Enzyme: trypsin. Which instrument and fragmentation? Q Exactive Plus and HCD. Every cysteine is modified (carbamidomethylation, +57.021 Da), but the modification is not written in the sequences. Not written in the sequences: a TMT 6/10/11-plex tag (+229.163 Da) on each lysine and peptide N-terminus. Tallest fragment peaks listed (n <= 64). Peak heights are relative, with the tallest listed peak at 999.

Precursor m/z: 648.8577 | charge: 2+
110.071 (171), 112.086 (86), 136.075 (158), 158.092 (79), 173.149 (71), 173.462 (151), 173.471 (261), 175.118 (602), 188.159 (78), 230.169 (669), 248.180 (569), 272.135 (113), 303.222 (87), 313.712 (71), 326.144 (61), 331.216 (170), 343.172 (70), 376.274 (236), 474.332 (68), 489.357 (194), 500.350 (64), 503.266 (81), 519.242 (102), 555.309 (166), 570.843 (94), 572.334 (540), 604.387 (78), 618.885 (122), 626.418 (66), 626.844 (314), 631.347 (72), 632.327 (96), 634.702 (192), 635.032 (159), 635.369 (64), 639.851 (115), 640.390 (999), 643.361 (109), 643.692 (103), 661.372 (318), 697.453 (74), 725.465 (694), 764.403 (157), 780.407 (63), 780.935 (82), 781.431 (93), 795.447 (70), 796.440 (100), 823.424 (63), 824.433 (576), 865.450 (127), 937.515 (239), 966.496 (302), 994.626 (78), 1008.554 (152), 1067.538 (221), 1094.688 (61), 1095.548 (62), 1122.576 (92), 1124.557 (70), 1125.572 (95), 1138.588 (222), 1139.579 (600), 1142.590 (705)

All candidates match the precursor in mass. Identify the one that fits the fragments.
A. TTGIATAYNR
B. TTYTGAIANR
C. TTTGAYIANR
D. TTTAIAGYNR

C fits best.

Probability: 99%
Interpreted peaks: 230.169 tag ion; 175.118 y1; 824.433 b6; 661.372 b5; 966.496 y9; 937.515 b7; 331.216 b1; 136.075 immonium Y; 764.403 y7; 1008.554 b8; 865.450 y8; 639.851 p-H2O²⁺; 272.135 y2-NH3; 643.361 b5-H2O; 796.440 a6; 303.222 a1; 112.086 immonium R-NH3; 158.092 y1-NH3; 343.172 y3-NH3